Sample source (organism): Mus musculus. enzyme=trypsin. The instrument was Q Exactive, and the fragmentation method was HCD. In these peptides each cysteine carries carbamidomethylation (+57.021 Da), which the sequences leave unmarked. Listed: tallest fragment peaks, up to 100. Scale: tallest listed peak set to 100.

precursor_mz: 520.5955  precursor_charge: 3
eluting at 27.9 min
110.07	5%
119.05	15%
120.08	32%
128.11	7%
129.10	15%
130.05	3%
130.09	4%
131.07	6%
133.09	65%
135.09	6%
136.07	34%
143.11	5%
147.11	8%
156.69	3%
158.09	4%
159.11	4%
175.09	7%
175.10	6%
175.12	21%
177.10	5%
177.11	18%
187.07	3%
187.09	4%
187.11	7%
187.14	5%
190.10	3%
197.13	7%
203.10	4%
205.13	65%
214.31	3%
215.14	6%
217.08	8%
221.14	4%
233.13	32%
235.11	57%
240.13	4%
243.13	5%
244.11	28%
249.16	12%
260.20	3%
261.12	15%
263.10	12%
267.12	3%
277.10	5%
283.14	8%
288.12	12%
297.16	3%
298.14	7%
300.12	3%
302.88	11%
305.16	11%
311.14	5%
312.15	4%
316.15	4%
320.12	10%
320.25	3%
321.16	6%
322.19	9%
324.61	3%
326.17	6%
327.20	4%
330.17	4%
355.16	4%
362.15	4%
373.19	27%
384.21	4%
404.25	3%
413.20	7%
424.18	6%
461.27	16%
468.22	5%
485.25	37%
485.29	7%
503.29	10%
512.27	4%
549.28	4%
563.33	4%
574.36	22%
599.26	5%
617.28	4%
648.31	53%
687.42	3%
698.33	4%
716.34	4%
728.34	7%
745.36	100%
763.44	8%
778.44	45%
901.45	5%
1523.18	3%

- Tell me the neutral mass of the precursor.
  Multiplying (m/z − 1.00728) by 3 gives a neutral mass of 1558.765 Da.

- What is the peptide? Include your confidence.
  1) VSELTEGVPYYFR	99%

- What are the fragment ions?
  m/z 175.12: y1+
m/z 322.19: y2+
m/z 485.25: y3+
m/z 648.31: y4+
m/z 745.36: y5+
m/z 373.19: y5++
m/z 901.45: y7+
m/z 187.11: b2+
m/z 316.15: b3+
m/z 716.34: b7+
m/z 158.09: y1-NH3+
m/z 305.16: y2-NH3+
m/z 468.22: y3-NH3+
m/z 728.34: y5-NH3+
m/z 298.14: b3-H2O+
m/z 512.27: b5-H2O+
m/z 698.33: b7-H2O+
m/z 159.11: a2+
m/z 288.12: internal TEG
m/z 312.15: internal SEL-H2O
m/z 330.17: internal SEL
m/z 424.18: internal PYY
m/z 120.08: imm(F)
m/z 136.07: imm(Y)